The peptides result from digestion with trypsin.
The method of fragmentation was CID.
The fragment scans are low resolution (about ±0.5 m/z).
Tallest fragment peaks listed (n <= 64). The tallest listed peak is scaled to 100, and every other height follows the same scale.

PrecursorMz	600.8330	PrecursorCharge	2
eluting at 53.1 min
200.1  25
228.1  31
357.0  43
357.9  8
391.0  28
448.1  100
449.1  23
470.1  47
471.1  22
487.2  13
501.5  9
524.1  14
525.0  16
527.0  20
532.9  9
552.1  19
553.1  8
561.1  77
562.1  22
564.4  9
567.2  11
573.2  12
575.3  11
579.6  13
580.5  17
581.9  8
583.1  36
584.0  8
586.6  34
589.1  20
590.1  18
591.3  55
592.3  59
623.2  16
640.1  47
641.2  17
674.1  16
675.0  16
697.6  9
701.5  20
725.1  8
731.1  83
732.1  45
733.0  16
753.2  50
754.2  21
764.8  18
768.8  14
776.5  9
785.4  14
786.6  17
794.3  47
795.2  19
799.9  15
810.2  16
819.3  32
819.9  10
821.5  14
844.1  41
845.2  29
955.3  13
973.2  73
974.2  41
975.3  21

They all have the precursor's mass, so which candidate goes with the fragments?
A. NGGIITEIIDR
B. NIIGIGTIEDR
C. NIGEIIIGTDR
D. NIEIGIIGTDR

Answer D: NIEIGIIGTDR. Matched b and y ions: 1 for A, 3 for B, 11 for C and 15 for D.

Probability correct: 99%
Ion assignments: 200.1 -> a2, 228.1 -> b2, 357.0 -> b3, 357.9 -> b3 isotope, 391.0 -> y3, 448.1 -> y4, 449.1 -> y4 isotope, 470.1 -> b4, 487.2 -> y9++, 527.0 -> b5, 561.1 -> y5, 562.1 -> y5 isotope, 623.2 -> b6-NH3, 640.1 -> b6, 641.2 -> b6 isotope, 674.1 -> y6, 731.1 -> y7, 732.1 -> y7 isotope, 753.2 -> b7, 754.2 -> b7 isotope, 810.2 -> b8, 844.1 -> y8, 955.3 -> y9-H2O, 973.2 -> y9, 974.2 -> y9 isotope